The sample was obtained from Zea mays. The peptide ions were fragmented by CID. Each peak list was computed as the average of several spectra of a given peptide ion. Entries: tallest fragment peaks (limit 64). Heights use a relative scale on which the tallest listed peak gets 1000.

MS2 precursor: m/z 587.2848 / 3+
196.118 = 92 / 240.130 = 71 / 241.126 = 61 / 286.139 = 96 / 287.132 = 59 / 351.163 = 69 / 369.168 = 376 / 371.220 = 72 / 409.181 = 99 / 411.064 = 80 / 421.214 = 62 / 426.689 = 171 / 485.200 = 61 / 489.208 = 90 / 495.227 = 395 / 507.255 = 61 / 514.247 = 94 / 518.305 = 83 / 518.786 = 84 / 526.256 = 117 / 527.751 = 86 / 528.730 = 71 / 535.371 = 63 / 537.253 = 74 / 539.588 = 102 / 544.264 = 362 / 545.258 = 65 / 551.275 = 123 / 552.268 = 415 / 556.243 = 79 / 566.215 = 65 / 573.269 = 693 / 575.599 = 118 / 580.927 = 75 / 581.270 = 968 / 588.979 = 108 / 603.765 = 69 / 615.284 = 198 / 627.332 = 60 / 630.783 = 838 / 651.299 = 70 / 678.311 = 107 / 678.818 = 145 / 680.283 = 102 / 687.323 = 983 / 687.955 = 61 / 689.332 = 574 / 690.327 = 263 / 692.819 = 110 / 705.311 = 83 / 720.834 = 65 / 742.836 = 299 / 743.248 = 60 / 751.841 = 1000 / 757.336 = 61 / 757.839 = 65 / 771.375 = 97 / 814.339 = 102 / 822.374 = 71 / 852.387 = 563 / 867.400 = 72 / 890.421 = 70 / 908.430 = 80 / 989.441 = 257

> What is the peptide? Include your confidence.
* EKEIDGVHYHFTER | high, 99%

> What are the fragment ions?
751.841  y_12++
687.323  y_11++
581.270  precursor-H2O+++
630.783  y_10++
573.269  y_9++
689.332  y_5
852.387  y_6
552.268  y_4
495.227  y_7++
369.168  b_3-H2O
544.264  y_13+++
742.836  y_12-H2O++
690.327  y_5 isotope
989.441  y_7
615.284  b_5
678.818  b_11++ isotope
678.311  b_11++
409.181  int. DGVH
771.375  b_7
286.139  int. IDG
908.430  b_8
537.253  int. VHYH
371.220  int. KEI
240.130  b_2-H2O
890.421  b_8-H2O
287.132  y_2-NH3